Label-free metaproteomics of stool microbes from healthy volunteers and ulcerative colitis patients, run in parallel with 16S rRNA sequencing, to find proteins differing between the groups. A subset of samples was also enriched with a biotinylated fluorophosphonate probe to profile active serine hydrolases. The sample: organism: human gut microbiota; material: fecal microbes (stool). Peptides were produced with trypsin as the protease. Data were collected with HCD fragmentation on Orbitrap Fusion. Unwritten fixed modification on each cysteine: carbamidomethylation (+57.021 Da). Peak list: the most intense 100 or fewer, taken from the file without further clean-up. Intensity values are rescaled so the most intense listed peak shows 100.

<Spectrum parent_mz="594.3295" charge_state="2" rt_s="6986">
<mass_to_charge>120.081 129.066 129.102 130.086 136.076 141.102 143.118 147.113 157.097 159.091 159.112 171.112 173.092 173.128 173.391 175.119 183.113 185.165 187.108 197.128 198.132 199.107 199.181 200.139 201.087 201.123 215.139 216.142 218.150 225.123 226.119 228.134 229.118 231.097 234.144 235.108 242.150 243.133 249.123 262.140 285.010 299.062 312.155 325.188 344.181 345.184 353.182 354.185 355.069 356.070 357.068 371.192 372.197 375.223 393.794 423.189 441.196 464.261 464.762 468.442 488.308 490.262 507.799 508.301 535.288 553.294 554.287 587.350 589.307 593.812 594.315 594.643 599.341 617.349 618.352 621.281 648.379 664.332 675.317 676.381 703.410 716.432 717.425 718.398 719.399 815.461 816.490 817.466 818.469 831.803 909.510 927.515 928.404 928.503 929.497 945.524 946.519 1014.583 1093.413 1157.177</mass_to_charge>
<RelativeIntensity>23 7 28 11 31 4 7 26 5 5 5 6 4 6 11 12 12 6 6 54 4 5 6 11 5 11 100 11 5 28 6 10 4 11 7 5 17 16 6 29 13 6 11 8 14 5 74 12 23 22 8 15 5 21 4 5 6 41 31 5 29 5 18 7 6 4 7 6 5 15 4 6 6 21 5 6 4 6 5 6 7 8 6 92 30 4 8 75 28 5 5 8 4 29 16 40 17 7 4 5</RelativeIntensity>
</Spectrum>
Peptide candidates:
1) EIQVTELLDK, 0.99
Molecular formula: C52H90N12O19; Monoisotopic mass: 1186.6445 Da; Precursor error: -0.1 ppm; Cleavages seen: 8 of 9; Neutral mass: 1186.644 Da
Interpreted peaks:
| m/z | ion |
|---|---|
| 147.113 | y1 |
| 262.140 | y2 |
| 375.223 | y3 |
| 488.308 | y4 |
| 617.349 | y5 |
| 718.398 | y6 |
| 817.466 | y7 |
| 945.524 | y8 |
| 243.133 | b2 |
| 371.192 | b3 |
| 129.102 | y1-H2O |
| 130.086 | y1-NH3 |
| 599.341 | y5-H2O |
| 927.515 | y8-H2O |
| 928.503 | y8-NH3 |
| 464.261 | y8-H2O++ |
| 225.123 | b2-H2O |
| 353.182 | b3-H2O |
| 553.294 | b5-H2O |
| 554.287 | b5-NH3 |
| 215.139 | a2 |
| 173.128 | VT-CO internal |
| 183.113 | VT-H2O internal |
| 200.139 | QV-CO internal |
| 201.123 | VT internal |
| 228.134 | QV internal |
| 229.118 | LD internal |
| 231.097 | TE internal |
| 242.150 | IQ internal |
| 344.181 | TEL internal |
| 216.142 | a2 M+1 |
| 345.184 | TEL internal M+1 |
| 354.185 | b3-H2O M+1 |
| 372.197 | b3 M+1 |
| 464.762 | y8-H2O++ M+1 |
| 618.352 | y5 M+1 |
| 719.399 | y6 M+1 |
| 818.469 | y7 M+1 |
| 946.519 | y8 M+1 |